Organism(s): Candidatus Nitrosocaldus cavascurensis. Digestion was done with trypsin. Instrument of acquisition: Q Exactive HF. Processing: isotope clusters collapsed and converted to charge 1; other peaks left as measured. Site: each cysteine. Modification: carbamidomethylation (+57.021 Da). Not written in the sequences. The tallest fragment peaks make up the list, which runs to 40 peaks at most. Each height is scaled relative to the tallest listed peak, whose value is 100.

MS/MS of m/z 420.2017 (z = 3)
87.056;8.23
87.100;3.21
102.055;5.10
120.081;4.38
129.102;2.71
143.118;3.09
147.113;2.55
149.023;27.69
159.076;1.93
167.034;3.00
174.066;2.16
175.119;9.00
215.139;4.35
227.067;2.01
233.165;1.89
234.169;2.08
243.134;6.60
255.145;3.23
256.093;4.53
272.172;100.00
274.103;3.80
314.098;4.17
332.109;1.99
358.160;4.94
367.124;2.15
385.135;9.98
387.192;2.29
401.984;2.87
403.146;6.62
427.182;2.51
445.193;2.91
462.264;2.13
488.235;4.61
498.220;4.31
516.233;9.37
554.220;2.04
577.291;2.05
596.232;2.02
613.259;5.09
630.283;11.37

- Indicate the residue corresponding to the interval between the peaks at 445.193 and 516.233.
  gap=71.040; residue=alanine (A); residue mass=71.037

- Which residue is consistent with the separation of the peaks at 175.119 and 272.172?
  Gap 97.053: proline (P), residue mass 97.053.

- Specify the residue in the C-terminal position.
  R, arginine.

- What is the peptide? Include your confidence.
  IEDSALNEDPR - 99%

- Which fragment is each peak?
  y(1)+	175.119
y(2)+	272.172
y(5)+	630.283
b(2)+	243.134
b(3)+	358.160
b(4)+	445.193
b(5)+	516.233
y(2)-NH3+	255.145
y(5)-NH3+	613.259
b(4)-H2O+	427.182
b(5)-H2O+	498.220
a(2)+	215.139
a(5)+	488.235
SA internal	159.076
DSA-H2O internal	256.093
DSA internal	274.103
EDS-H2O internal	314.098
EDS internal	332.109
DSAL internal	387.192
EDSA internal	403.146
immonium N	87.056
immonium E	102.055

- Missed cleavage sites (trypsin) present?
  None were missed.

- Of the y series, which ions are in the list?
  y1, y2 and y5.

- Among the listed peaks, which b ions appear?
  b2, b3, b4 and b5.